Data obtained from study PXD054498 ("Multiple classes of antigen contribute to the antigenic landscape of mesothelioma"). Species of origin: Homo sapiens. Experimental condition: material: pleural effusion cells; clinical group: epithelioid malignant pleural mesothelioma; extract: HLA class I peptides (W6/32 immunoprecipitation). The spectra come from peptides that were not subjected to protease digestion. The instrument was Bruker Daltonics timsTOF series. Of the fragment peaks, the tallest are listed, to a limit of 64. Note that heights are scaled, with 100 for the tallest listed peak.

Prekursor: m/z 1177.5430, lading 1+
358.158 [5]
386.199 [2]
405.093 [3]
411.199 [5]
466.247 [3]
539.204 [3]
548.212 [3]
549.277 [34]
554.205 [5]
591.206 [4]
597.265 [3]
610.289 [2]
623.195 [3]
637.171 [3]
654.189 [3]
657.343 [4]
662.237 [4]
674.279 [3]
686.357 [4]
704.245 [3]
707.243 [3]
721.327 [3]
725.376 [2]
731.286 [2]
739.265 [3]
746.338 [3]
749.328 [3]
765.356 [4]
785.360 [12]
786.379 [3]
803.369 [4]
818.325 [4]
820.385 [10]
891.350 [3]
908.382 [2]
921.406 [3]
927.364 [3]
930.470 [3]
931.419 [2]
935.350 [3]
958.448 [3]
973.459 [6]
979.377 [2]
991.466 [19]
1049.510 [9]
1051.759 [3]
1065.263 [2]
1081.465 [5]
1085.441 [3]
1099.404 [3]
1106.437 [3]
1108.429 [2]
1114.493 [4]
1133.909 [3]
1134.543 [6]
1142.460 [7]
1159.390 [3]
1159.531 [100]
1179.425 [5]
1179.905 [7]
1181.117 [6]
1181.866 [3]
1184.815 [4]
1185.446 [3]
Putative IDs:
  EVEVGDRTSW - very high, 99%
Mods: none | Chemical formula: C50H76N14O19 | Explained intensity: 46% | Source protein: E3 ubiquitin-protein ligase TRIM11 (TRIM11, Q96F44) | Species: Homo sapiens | Observed mass: 1176.536 Da
Peak assignments: p-H2O = 1159.531, y4 = 549.277, b7 = 785.360, y7 = 820.385, b9 = 973.459, b3 = 358.158, y7-NH3 = 803.369, y6 = 721.327, y8-H2O = 931.419